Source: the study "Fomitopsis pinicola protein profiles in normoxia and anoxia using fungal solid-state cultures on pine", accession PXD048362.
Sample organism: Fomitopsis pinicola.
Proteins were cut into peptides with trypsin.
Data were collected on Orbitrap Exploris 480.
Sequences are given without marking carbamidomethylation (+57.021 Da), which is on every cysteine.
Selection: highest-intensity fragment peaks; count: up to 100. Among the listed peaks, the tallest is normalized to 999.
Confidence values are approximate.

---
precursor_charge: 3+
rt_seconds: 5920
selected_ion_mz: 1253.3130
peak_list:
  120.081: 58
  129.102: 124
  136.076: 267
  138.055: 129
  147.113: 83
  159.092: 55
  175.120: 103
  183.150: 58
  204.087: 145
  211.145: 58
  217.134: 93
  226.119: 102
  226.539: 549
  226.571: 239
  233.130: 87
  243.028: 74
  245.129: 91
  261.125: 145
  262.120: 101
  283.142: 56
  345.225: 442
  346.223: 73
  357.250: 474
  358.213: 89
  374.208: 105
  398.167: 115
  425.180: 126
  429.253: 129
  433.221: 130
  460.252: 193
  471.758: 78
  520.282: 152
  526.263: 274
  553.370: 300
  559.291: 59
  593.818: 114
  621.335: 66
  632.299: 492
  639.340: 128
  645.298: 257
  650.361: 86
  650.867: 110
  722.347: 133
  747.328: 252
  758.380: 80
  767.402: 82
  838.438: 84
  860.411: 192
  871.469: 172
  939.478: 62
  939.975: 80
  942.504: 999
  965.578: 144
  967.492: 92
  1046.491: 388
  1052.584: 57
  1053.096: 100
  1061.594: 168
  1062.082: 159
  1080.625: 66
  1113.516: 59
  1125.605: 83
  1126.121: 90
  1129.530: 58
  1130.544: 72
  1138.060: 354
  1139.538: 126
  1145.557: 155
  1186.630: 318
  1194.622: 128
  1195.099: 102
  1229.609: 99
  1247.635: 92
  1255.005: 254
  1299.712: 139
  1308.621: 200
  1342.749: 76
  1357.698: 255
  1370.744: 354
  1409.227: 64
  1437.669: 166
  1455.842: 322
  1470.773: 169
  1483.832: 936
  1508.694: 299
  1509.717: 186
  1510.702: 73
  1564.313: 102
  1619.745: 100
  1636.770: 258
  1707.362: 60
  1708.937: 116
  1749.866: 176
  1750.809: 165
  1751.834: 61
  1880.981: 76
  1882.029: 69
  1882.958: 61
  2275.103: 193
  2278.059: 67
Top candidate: [Acetyl]-AYRPDLLAPFLALPQGDKIQAEYVWIDGDDGLR
P(correct): 0.99
PTMs: acetylation on the N-terminus | Formula: C173H261N43O51 | Error: +0.5 ppm | Matched intensity: 64% | Observed mass: 3756.917 Da
Marked peaks: 175.12 = y_1; 345.23 = y_3; 460.25 = y_4; 632.30 = y_6; 747.33 = y_7; 860.41 = y_8; 1046.49 = y_9; 1145.56 = y_10; 1308.62 = y_11; 1437.67 = y_12; 1508.69 = y_13; 1636.77 = y_14; 1749.87 = y_15; 939.48 = y_16 2+; 2275.10 = y_20; 1138.06 = y_20 2+; 433.22 = b_3; 645.30 = b_5; 758.38 = b_6; 871.47 = b_7; 942.50 = b_8; 471.76 = b_8 2+; 520.28 = b_9 2+; 1186.63 = b_10; 593.82 = b_10 2+; 1299.71 = b_11; 650.36 = b_11 2+; 1370.74 = b_12; 1483.83 = b_13; 1708.94 = b_15; 1880.98 = b_17; 1061.59 = b_19 2+; 1125.61 = b_20 2+; 1707.36 = b_30 2+; 1619.75 = y_14-NH3; 1129.53 = y_20-NH3 2+; 1052.58 = b_19-H2O 2+; 1342.75 = a_12; 1455.84 = a_13; 1247.64 = parent-NH3 3+; 183.15 = internal-LP-CO; 211.15 = internal-LP; 217.13 = internal-PF-CO; 226.12 = internal-PQ; 245.13 = internal-PF; 283.14 = internal-PQG; 358.21 = internal-PFL; 398.17 = internal-PQGD; 429.25 = internal-LAPF; 526.26 = internal-PQGDK; 120.08 = imm F; 136.08 = imm Y; 159.09 = imm W; 650.87 = b_11 2+ 13C; 939.98 = y_16 2+ 13C